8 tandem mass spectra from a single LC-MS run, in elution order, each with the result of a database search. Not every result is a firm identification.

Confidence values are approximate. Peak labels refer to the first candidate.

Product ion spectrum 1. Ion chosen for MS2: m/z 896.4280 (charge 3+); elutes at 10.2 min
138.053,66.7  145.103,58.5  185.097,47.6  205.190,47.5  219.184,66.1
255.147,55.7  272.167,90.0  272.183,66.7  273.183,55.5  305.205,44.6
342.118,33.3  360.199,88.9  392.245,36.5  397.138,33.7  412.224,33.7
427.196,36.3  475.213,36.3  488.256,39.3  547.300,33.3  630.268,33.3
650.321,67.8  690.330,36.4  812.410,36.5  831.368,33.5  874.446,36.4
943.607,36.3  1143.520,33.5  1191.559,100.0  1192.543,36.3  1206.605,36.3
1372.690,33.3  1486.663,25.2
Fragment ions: 272.167: y2+ +PR; 488.256: y4+ +SE; 1143.520: y11+; 650.321: y12++ +R; 392.245: b1+ +(itraq8)-S; 255.147: y2-NH3+; 812.410: b12-NH3++
Top candidate: (itraq8)-SDSTYSLDVDRPQSSNAASEPR at M+1, tentative, 60%
Precursor neutral mass: 2686.262 Da (M+1 peak)

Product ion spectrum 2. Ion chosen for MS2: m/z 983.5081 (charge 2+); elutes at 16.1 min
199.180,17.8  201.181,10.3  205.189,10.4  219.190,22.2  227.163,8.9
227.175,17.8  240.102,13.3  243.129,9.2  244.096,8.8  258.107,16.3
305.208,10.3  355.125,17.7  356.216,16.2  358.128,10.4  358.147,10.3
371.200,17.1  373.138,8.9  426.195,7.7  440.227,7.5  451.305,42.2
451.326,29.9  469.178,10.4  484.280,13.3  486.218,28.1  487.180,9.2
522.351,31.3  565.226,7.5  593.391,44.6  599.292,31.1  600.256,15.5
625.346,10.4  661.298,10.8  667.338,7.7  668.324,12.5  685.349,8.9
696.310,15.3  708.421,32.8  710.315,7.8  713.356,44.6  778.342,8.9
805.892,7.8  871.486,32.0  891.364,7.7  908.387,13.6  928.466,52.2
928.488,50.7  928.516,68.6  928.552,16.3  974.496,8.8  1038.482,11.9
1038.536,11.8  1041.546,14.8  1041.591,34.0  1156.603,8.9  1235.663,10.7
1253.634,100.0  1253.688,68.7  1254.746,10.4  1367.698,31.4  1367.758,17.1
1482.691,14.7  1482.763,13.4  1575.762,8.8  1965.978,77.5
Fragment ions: 451.326: y1+ +K(itraq8); 522.351: y2+ +A; 593.391: y3+ +A; 708.421: y4+ +D; 871.486: y5+ +Y; 928.516: y6+ +G; 1041.591: y7+ +L; 1156.603: y8+ +D; 1253.688: y9+ +P; 1367.698: y10+ +N; 1482.763: y11+ +D; 805.892: y12++ +Q; 227.175: b2+ +LL; 356.216: b3+ +E; 484.280: b4+ +Q; 599.292: b5+ +D; 713.356: b6+ +N; 1235.663: y9-H2O+; 696.310: b6-NH3+; 908.387: b8-NH3+; 199.180: a2+; 685.349: a6+; 974.496: precursor-H2O++; 244.096: QD internal; 258.107: EQ internal; 355.125: EQD-H2O internal; 373.138: EQD internal; 486.218: LEQD internal; 487.180: EQDN internal
Top candidate: LLEQDNPDLGYDAAK(itraq8), firm, 99%
Share of listed intensity explained: 51% | Precursor neutral mass: 1965.002 Da

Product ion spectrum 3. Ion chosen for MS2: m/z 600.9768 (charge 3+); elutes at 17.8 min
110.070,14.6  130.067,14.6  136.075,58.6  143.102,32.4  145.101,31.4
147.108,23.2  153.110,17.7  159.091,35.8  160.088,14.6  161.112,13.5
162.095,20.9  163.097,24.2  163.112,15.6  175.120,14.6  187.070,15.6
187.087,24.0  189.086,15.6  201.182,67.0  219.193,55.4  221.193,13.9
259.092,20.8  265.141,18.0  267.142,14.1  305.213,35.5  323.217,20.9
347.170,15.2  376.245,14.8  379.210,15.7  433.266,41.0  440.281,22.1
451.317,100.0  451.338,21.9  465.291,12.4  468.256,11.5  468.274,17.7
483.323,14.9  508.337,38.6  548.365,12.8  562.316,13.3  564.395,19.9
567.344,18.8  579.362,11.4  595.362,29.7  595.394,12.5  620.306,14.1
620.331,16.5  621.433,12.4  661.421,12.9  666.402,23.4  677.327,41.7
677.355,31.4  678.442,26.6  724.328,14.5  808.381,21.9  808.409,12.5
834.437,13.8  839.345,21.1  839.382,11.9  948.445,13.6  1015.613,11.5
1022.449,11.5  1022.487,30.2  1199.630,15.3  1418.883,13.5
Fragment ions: 451.317: y1+ +K(itraq8); 508.337: y2+ +G; 595.362: y3+ +S; 666.402: y4+ +A; 376.245: b1+ +(itraq8)-A; 620.331: b3+ +DE; 948.445: b6+ +VDN; 159.091: W immonium
Top candidate: (itraq8)-ADEVDNWASGK(itraq8) at M+1, good, 95%
Share of listed intensity explained: 19% | Precursor neutral mass: 1799.909 Da (M+1 peak)

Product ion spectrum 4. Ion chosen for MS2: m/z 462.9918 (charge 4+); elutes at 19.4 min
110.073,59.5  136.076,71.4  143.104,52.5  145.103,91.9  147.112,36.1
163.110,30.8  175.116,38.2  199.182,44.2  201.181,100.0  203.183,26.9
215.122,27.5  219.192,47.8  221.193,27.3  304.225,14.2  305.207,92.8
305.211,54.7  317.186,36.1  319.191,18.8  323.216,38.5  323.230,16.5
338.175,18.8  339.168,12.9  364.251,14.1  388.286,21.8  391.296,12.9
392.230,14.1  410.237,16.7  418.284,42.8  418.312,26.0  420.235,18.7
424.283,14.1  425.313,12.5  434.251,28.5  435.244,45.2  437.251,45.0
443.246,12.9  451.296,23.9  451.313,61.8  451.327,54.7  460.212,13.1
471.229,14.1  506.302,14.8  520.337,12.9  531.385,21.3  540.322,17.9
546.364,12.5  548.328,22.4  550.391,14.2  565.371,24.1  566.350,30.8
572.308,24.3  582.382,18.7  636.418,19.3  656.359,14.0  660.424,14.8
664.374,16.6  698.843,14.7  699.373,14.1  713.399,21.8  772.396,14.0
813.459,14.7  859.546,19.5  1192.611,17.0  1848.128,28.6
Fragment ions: 175.116: y1+ +R; 338.175: y2+ +Y; 437.251: y3+ +V; 664.374: y6+ +GGI; 1192.611: y10+; 698.843: y12++ +GF; 656.359: b3+ +(itraq8)-FGF; 424.283: a1+; 136.076: Y immonium; 305.211: tag ion
Top candidate: (itraq8)-FGFNREEGGIVYR at M+1, speculative, 35%
Precursor neutral mass: 1847.938 Da (M+1 peak)

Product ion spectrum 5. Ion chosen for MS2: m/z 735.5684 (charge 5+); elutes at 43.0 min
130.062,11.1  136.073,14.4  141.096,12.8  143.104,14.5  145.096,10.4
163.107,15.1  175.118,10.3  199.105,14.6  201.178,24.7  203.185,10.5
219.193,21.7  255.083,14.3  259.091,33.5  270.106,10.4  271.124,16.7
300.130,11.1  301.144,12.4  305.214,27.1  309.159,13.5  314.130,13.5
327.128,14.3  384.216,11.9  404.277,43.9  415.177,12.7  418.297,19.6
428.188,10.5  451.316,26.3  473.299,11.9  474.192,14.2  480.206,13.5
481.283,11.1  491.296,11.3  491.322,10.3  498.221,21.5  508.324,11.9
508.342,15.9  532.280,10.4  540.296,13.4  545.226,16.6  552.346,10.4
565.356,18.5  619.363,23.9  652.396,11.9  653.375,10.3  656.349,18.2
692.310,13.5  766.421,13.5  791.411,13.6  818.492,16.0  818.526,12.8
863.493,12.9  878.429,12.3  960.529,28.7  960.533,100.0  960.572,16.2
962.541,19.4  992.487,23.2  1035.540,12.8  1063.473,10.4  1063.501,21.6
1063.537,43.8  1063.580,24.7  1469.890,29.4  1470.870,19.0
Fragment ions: 451.316: y1+ +K(itraq8); 508.342: y2+ +G; 565.356: y3+ +G; 652.396: y4+ +S; 766.421: y5+ +N; 863.493: y6+ +P; 960.533: y7+ +P; 960.529: y16++; 404.277: b1+ +(itraq8)-V; 491.322: b2+ +S; 619.363: b3+ +Q; 791.411: b5+ +N(deam)G; 992.487: b7+ +SN; 1063.537: b8+ +A; 473.299: b2-H2O+; 270.106: PGD internal; 314.130: PTD internal; 327.128: PGDG internal; 415.177: PTDT internal; 474.192: PGDGF internal
Top candidate: (itraq8)-VSQN(deam)GSNAPGDGFAFFIAPTDTTIPPNSGGK(itraq8), good, 85%
Share of listed intensity explained: 40% | Precursor neutral mass: 3672.806 Da

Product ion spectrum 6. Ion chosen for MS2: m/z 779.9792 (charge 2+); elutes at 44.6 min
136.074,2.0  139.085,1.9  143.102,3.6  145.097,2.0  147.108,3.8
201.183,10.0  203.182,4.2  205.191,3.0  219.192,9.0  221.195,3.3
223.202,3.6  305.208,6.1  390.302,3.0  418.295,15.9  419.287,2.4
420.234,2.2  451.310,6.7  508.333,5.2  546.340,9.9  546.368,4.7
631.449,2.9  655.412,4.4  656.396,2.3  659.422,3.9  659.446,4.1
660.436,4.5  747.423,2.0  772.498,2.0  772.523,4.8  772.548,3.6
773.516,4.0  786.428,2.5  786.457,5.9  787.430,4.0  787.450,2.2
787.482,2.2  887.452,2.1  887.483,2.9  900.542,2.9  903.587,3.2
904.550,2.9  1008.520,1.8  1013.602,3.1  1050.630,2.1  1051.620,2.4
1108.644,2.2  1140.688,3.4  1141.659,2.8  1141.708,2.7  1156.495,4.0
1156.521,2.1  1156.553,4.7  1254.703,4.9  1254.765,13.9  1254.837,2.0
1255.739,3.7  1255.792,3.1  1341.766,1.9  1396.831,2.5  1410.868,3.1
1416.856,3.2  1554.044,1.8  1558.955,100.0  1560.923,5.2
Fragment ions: none
Top candidate: not identified
Precursor neutral mass: 1557.944 Da

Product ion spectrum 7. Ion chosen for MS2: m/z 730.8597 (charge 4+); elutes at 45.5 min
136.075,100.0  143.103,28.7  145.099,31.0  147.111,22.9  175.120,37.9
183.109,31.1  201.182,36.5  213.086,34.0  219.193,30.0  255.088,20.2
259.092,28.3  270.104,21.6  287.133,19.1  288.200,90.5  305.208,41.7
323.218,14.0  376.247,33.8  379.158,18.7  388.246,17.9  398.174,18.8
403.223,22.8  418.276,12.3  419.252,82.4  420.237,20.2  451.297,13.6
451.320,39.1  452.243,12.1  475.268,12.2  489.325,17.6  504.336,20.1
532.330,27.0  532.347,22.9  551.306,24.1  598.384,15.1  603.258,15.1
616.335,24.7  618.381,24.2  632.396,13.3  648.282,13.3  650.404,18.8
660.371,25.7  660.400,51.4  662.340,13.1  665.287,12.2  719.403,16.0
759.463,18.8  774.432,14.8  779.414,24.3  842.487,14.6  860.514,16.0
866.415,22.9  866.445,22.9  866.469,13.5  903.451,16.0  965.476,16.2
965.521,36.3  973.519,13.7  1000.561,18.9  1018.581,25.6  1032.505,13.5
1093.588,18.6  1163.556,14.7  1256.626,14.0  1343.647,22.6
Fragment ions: 175.120: y1+ +R; 903.451: y7+; 1032.505: y8+ +E; 1163.556: y9+ +M; 452.243: b1+ +(itraq8)-M(ox); 551.306: b2+ +V; 719.403: b4-H2O+; 136.075: Y immonium
Top candidate: (itraq8)-M(ox)VVSTYQAASGAGAAAMEELEQQTR at M+1, tentative, 50%
Precursor neutral mass: 2919.410 Da (M+1 peak)

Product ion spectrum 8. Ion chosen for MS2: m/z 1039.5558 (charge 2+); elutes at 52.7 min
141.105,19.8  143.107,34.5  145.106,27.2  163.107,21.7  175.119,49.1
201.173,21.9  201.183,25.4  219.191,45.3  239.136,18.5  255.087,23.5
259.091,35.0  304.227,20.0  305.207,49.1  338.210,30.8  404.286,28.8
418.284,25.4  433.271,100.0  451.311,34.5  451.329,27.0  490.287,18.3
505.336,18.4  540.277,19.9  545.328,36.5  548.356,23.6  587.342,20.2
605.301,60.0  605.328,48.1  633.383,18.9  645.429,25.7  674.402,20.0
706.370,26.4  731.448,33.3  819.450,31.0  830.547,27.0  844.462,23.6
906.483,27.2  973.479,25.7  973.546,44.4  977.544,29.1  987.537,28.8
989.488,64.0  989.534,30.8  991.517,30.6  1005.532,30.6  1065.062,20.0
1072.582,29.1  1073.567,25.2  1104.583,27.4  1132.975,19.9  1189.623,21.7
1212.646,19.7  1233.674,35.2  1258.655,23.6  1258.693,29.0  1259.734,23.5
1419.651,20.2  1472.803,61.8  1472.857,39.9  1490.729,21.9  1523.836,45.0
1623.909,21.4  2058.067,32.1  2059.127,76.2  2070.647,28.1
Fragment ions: 175.119: y1+ +R; 587.342: y5+; 973.546: y9+; 1072.582: y10+ +V; 1258.693: y12+ +SV; 1472.857: y14+ +TL; 433.271: b1+ +(itraq8)-Q; 490.287: b2+ +G; 605.328: b3+ +D; 706.370: b4+ +T; 819.450: b5+ +L; 906.483: b6+ +S; 1005.532: b7+ +V; 1233.674: b9+ +VE; 987.537: b7-H2O+; 1472.803: b12-H2O+
Top candidate: (itraq8)-QGDTLSVVEGISGELLR at M+1, firm, 99%
Share of listed intensity explained: 31% | Precursor neutral mass: 2077.097 Da (M+1 peak)

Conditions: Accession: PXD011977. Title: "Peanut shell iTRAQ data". Sample species: Arachis hypogaea. Sample conditions: run type: fraction series; material: shell; extract: high-pH reversed-phase peptide fraction; itraq channels: mixed treatment conditions. Protease for the digest: trypsin. Spectra were acquired on TripleTOF 5600.